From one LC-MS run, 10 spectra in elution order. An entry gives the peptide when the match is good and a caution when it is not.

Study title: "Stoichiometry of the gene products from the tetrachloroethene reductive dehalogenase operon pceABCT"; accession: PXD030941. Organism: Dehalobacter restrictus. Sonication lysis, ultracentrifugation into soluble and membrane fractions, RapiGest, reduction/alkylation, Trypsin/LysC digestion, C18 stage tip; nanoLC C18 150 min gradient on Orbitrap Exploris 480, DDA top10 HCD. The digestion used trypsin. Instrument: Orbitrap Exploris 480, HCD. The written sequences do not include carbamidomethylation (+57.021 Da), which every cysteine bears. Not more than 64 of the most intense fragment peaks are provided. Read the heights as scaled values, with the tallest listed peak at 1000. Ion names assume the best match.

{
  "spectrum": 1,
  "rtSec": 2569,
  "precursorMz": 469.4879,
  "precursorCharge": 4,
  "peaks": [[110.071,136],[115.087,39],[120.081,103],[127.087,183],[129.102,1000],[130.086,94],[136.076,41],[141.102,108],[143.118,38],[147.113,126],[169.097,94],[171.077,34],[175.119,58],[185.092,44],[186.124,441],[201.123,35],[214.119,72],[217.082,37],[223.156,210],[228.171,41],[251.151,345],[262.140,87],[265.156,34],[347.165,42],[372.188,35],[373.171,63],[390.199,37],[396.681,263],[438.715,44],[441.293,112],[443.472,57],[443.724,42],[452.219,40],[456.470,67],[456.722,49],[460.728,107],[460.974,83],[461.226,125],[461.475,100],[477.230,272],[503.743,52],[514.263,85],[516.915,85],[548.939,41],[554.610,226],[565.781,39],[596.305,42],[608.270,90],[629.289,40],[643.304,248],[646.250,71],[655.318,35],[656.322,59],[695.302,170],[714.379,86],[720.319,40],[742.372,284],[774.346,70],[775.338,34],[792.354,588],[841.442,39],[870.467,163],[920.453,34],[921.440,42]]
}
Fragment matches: 129.10 [y1-H2O]; 130.09 [y1-NH3]; 147.11 [y1]; 186.12 [a2]; 214.12 [b2]; 262.14 [y2]; 372.19 [y3-H2O]; 373.17 [y3-NH3]; 390.20 [y3]; 396.68 [y7^2+]; 452.22 [y8-NH3^2+]; 460.73 [y8^2+]; 477.23 [y4]; 514.26 [LRED internal]; 516.92 [y13^3+]; 554.61 [y14^3+]; 565.78 [y10-H2O^2+]; 608.27 [y5]; 646.25 [PSMSQD internal]; 695.30 [y6]; 774.35 [y7-H2O]; 792.35 [y7]; 920.45 [y8]
Putative peptide: NVLREDEVKPSMSQDK [near certain]
PTMs: none
Cleavages seen: 10 of 15
Source protein: Aspartyl/glutamyl-tRNA(Asn/Gln) amidotransferase subunit C (gatC, A0A857DL59)
Protein positions: 60-75
Protein's organism: Dehalobacter restrictus
Neutral mass: 1873.922 Da
Termini: one end was not made by the enzyme

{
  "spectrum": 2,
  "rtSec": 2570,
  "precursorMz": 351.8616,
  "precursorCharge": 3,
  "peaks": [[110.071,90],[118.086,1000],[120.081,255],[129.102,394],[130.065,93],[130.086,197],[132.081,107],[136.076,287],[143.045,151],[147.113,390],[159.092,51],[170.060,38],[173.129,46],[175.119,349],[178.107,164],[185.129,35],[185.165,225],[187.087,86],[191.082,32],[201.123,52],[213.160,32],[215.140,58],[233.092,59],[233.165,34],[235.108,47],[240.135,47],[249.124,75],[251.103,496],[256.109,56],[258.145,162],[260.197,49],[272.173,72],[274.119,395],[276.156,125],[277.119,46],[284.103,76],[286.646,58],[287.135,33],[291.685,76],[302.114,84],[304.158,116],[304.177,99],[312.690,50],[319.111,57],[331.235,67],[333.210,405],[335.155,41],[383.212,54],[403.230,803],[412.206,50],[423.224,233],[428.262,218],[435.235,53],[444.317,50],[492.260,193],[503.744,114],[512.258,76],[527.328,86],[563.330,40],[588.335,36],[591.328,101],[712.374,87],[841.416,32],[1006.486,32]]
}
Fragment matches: 110.07 [H immonium]; 175.12 [y1]; 185.17 [a2]; 213.16 [b2]; 383.21 [y3]; 412.21 [y7-H2O^2+]; 512.26 [y4]; 712.37 [y6]; 841.42 [y7]
Putative peptide: VLESLEHAR [toss-up]
Neutral mass: 1052.563 Da

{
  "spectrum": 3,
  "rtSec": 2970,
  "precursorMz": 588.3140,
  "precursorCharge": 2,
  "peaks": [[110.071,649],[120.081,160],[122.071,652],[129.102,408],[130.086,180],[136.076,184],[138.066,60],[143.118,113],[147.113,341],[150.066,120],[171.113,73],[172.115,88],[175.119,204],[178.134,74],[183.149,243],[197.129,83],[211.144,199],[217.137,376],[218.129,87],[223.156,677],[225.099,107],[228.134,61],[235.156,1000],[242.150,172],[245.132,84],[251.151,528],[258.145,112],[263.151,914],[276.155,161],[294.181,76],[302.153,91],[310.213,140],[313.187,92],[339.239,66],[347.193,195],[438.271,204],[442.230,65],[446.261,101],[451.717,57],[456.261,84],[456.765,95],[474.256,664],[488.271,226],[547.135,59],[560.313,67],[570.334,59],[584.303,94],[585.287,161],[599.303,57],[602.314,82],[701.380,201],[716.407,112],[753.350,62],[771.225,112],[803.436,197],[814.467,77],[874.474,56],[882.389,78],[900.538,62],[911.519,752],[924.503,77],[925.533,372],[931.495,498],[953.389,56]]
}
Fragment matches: 175.12 [y1]; 217.14 [a2]; 245.13 [b2]; 302.15 [b3]; 560.31 [y5]; 716.41 [y7]; 803.44 [y8]; 874.47 [y9]; 931.50 [y10]
Putative peptide: MLGASGVQVGTR [very likely]
PTMs: none
Cleavages seen: 6 of 11
Source protein: Probable nitronate monooxygenase (fabK, A0A857DJP4)
Protein positions: 183-194
Protein's organism: Dehalobacter restrictus
Neutral mass: 1174.613 Da
Termini: one end was not made by the enzyme

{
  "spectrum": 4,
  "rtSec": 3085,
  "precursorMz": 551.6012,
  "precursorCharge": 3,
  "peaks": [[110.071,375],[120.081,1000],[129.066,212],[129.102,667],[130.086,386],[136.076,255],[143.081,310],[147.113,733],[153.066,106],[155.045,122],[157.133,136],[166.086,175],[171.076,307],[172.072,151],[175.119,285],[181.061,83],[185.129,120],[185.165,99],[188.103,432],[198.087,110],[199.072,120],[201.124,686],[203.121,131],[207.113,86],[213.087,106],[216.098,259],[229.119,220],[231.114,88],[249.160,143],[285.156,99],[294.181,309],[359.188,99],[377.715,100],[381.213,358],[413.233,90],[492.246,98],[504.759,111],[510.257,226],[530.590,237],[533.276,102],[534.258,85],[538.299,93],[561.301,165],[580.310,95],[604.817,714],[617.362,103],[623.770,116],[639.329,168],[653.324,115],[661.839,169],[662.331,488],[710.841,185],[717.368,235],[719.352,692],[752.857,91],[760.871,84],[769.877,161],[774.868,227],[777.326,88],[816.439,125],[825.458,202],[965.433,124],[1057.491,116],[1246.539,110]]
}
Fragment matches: 120.08 [F immonium]; 129.10 [y1-H2O]; 130.09 [y1-NH3]; 147.11 [y1]; 188.10 [a2]; 198.09 [b2-H2O]; 199.07 [b2-NH3]; 201.12 [SI internal]; 216.10 [b2]; 294.18 [y2]; 381.21 [y3]; 492.25 [y4-H2O]; 504.76 [y8^2+]; 510.26 [y4]; 561.30 [y9^2+]; 604.82 [y10^2+]; 653.32 [y11-H2O^2+]; 662.33 [y11^2+]; 710.84 [y12-NH3^2+]; 719.35 [y12^2+]; 760.87 [y13-H2O^2+]; 769.88 [y13^2+]
Putative peptide: NTNN(+0.98)SIRDNIESFK [toss-up]; or NTN(+0.98)NSIRDNIESFK [toss-up]
Localization is not certain.
Source protein: Dinitrogenase iron-molybdenum cofactor biosynthesis protein (GQ588_01670, A0A857DFP3)
Protein positions: 89-102
Protein's organism: Dehalobacter restrictus
Neutral mass: 1651.782 Da

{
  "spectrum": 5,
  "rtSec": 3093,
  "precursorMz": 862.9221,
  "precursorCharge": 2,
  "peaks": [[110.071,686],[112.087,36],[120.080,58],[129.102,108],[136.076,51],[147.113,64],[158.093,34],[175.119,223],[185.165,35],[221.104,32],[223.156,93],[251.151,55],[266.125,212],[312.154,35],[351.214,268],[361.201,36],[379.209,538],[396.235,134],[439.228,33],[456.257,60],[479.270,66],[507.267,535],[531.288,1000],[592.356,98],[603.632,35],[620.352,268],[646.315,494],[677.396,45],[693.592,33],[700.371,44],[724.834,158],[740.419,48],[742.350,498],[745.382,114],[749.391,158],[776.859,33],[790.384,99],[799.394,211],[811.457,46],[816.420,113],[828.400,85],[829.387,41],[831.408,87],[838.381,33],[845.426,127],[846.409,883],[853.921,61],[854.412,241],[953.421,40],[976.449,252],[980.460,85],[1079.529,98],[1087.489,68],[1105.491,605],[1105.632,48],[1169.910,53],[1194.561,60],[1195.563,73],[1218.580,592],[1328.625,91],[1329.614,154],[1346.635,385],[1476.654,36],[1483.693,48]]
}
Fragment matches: 110.07 [H immonium]; 112.09 [R-NH3 immonium]; 158.09 [y1-NH3]; 175.12 [y1]; 223.16 [IH-CO internal]; 251.15 [IH internal]; 266.13 [HQ internal]; 351.21 [a4]; 361.20 [b4-H2O]; 379.21 [b4]; 456.26 [y4-H2O]; 479.27 [a5]; 507.27 [b5]; 531.29 [y5]; 592.36 [a6]; 620.35 [b6]; 646.32 [y6]; 742.35 [y13^2+]; 745.38 [y7]; 749.39 [b7]; 790.38 [y14-NH3^2+]; 799.39 [y8-NH3]; 816.42 [y8]; 853.92 [parent-H2O^2+]; 854.41 [parent-NH3^2+]; 976.45 [y9]; 980.46 [b9]; 1079.53 [b10]; 1087.49 [y10-H2O]; 1105.49 [y10]; 1194.56 [b11]; 1195.56 [b11 iso1]; 1218.58 [y11]; 1328.63 [y12-H2O]; 1329.61 [y12-NH3]; 1346.64 [y12]; 1483.69 [y13]
Putative peptide: AGIHQIECAVN(+0.98)GLGER [near certain]
PTMs: deamidation on N11
Cleavages seen: 10 of 15
Source protein: 2-isopropylmalate synthase (leuA, A0A857DJY6)
Protein positions: 219-234
Protein's organism: Dehalobacter restrictus
Neutral mass: 1723.830 Da

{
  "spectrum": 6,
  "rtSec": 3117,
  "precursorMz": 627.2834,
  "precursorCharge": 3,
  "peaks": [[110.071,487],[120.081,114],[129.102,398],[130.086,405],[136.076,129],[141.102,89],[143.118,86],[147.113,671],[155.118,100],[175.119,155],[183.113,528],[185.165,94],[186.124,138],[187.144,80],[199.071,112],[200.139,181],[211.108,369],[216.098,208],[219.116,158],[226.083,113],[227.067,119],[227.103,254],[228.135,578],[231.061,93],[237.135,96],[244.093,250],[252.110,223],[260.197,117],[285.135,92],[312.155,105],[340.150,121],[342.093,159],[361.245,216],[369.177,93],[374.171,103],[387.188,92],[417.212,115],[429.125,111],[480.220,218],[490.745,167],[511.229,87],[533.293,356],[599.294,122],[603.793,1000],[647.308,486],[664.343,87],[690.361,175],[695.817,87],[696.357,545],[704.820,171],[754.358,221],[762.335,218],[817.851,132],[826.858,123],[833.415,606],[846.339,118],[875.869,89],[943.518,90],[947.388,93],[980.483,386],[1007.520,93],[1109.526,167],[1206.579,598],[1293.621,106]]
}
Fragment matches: 110.07 [H immonium]; 120.08 [F immonium]; 129.10 [y1-H2O]; 130.09 [y1-NH3]; 136.08 [Y immonium]; 147.11 [y1]; 200.14 [a2]; 211.11 [b2-NH3]; 216.10 [NE-CO internal]; 226.08 [NE-H2O internal]; 227.10 [PE internal]; 228.14 [b2]; 231.06 [DD internal]; 244.09 [NE internal]; 260.20 [y2]; 285.14 [FH internal]; 340.15 [b3-NH3]; 361.25 [y3]; 374.17 [PEF internal]; 387.19 [GDTI internal]; 417.21 [y7^2+]; 490.75 [y8^2+]; 511.23 [PEFH internal]; 533.29 [y5]; 603.79 [y10^2+]; 647.31 [y11^2+]; 695.82 [y12-H2O^2+]; 696.36 [y6]; 704.82 [y12^2+]; 762.34 [y13^2+]; 817.85 [y14-H2O^2+]; 826.86 [y14^2+]; 833.42 [y7]; 980.48 [y8]; 1109.53 [y9]; 1206.58 [y10]; 1293.62 [y11]
Putative peptide: LNEDDSPEFHYGDTIK [near certain]
PTMs: none
Cleavages seen: 13 of 15
Source protein: L-aspartate oxidase (nadB, A0A857DDT2)
Protein positions: 68-83
Protein's organism: Dehalobacter restrictus
Neutral mass: 1878.828 Da
Termini: one end was not made by the enzyme

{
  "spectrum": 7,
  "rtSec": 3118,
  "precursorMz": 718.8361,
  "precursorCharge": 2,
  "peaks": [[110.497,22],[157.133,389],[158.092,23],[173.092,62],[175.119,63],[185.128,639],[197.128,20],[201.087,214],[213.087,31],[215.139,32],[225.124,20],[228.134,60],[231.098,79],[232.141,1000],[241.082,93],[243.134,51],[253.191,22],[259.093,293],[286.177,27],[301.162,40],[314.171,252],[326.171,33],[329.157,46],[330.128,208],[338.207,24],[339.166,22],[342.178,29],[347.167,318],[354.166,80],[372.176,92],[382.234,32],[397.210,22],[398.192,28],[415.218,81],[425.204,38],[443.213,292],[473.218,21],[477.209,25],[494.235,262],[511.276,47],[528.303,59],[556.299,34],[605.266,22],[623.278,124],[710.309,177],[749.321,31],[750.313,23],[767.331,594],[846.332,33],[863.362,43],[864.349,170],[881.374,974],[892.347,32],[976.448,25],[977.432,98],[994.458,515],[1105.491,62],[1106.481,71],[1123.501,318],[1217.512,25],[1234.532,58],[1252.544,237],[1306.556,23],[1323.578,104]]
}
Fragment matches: 157.13 [a2]; 158.09 [y1-NH3]; 173.09 [AE-CO internal]; 175.12 [y1]; 185.13 [b2]; 201.09 [AE internal]; 215.14 [EL-CO internal]; 225.12 [EL-H2O internal]; 228.13 [LN internal]; 231.10 [EE-CO internal]; 232.14 [y2]; 241.08 [EE-H2O internal]; 243.13 [EL internal]; 259.09 [EE internal]; 286.18 [a3]; 314.17 [b3]; 329.16 [y3-H2O]; 330.13 [AEE internal]; 347.17 [y3]; 354.17 [EEL-H2O internal]; 372.18 [EEL internal]; 415.22 [a4]; 425.20 [b4-H2O]; 443.21 [b4]; 477.21 [y4-NH3]; 494.24 [y4]; 528.30 [a5]; 556.30 [b5]; 605.27 [y5-H2O]; 623.28 [y5]; 710.31 [y6]; 749.32 [y7-H2O]; 767.33 [y7]; 863.36 [y8-H2O]; 864.35 [y8-NH3]; 881.37 [y8]; 976.45 [y9-H2O]; 977.43 [y9-NH3]; 994.46 [y9]; 1105.49 [y10-H2O]; 1106.48 [y10-NH3]; 1123.50 [y10]; 1234.53 [y11-H2O]; 1252.54 [y11]; 1306.56 [y12-NH3]; 1323.58 [y12]
Putative peptide: LAEELNGSEFN(+0.98)GR [near certain]
PTMs: deamidation on N11
Cleavages seen: 12 of 12
Source protein: RNA-binding protein (GQ588_03120, A0A857DFX5)
Protein positions: 59-71
Protein's organism: Dehalobacter restrictus
Neutral mass: 1435.658 Da

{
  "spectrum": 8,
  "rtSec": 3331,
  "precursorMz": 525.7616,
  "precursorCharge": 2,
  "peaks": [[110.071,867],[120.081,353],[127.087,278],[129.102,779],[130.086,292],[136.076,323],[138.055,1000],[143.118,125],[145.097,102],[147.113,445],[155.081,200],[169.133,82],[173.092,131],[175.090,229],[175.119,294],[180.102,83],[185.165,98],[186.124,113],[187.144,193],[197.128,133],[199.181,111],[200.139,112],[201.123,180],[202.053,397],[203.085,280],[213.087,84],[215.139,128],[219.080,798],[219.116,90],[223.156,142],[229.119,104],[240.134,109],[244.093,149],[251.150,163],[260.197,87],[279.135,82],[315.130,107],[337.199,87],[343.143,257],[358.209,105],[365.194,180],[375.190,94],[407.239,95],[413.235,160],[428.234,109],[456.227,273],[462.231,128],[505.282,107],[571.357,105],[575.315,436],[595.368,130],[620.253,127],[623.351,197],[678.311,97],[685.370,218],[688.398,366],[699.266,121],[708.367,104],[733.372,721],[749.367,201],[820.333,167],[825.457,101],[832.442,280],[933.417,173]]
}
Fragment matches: 129.10 [y1-H2O]; 130.09 [y1-NH3]; 147.11 [y1]; 155.08 [b2-CH4SO]; 219.08 [b2]; 505.28 [y4]; 733.37 [y6]; 832.44 [y7]
Putative peptide: AM(+15.99)VPMNLMK [near certain]
PTMs: oxidation on M2
Cleavages seen: 4 of 8
Source protein: Phosphoserine aminotransferase (serC, A0A857DEW4)
Protein positions: 81-89
Protein's organism: Dehalobacter restrictus
Neutral mass: 1049.509 Da
Termini: one end was not made by the enzyme

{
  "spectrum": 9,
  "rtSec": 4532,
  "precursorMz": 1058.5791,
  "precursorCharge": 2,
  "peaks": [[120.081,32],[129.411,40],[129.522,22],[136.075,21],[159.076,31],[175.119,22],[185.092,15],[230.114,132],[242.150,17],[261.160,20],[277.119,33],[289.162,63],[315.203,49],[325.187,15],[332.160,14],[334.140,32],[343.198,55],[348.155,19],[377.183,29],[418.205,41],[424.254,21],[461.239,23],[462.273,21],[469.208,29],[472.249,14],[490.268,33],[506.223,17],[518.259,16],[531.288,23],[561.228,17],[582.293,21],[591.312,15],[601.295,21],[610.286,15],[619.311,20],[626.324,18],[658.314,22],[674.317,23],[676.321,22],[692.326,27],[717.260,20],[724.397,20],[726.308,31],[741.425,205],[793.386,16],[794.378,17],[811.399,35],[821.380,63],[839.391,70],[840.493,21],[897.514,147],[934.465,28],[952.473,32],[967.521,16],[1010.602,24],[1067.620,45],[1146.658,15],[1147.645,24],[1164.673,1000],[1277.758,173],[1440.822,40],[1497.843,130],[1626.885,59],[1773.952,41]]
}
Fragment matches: 120.08 [F immonium]; 136.08 [Y immonium]; 159.08 [b2]; 175.12 [y1]; 230.11 [b3]; 242.15 [GAI internal]; 261.16 [IF internal]; 277.12 [FE internal]; 289.16 [y3]; 315.20 [a4]; 325.19 [b4-H2O]; 334.14 [FEG internal]; 343.20 [b4]; 418.21 [y4]; 424.25 [PGIGV internal]; 461.24 [AIFE internal]; 462.27 [a5]; 490.27 [b5]; 531.29 [y5]; 591.31 [a6]; 601.30 [b6-H2O]; 619.31 [b6]; 658.31 [b7-H2O]; 724.40 [y7-NH3]; 741.43 [y7]; 811.40 [a8]; 821.38 [b8-H2O]; 839.39 [b8]; 840.49 [y8]; 897.51 [y9]; 934.47 [b9-H2O]; 952.47 [b9]; 1010.60 [y10]; 1067.62 [y11]; 1146.66 [y12-H2O]; 1147.65 [y12-NH3]; 1164.67 [y12]; 1277.76 [y13]; 1440.82 [y14]; 1497.84 [y15]; 1626.89 [y16]; 1773.95 [y17]
Putative peptide: TGAIFEGYLPGIGVPLIEGGR [near certain]
PTMs: none
Cleavages seen: 17 of 20
Source protein: ATP phosphoribosyltransferase regulatory subunit (hisZ, A0A857DJK5)
Protein positions: 273-293
Protein's organism: Dehalobacter restrictus
Neutral mass: 2115.144 Da
Termini: one end was not made by the enzyme

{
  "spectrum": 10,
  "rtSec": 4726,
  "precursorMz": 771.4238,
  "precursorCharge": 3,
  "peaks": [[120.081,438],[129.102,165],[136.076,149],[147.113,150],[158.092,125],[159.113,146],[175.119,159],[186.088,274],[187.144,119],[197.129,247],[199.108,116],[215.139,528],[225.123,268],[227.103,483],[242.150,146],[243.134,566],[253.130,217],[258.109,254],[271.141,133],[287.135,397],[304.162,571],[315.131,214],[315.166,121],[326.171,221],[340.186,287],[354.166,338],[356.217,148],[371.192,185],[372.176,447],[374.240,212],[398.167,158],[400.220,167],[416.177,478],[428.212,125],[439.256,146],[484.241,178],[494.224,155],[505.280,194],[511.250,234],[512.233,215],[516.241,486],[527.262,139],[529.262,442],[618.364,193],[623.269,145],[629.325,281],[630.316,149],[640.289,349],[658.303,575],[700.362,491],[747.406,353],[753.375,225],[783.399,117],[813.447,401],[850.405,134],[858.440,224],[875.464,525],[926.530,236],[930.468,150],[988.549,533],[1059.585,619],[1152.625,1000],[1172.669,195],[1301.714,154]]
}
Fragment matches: 120.08 [F immonium]; 158.09 [y1-NH3]; 159.11 [a2]; 175.12 [y1]; 287.14 [y2-NH3]; 304.16 [y2]; 315.17 [b3]; 326.17 [VPE internal]; 340.19 [PEI internal]; 356.22 [EIL internal]; 439.26 [IVPE internal]; 516.24 [y4]; 629.33 [y5]; 700.36 [y6]; 783.40 [b9-H2O]; 813.45 [y7]; 926.53 [y8]; 930.47 [b10-H2O]; 1152.63 [y10]
Putative peptide: SVQAGSALSFIVPEILAIPDER [very likely]
PTMs: none
Cleavages seen: 9 of 21
Source protein: Oligopeptidase F (pepF, A0A857DHE3)
Protein positions: 102-123
Protein's organism: Dehalobacter restrictus
Neutral mass: 2311.250 Da
Termini: one end was not made by the enzyme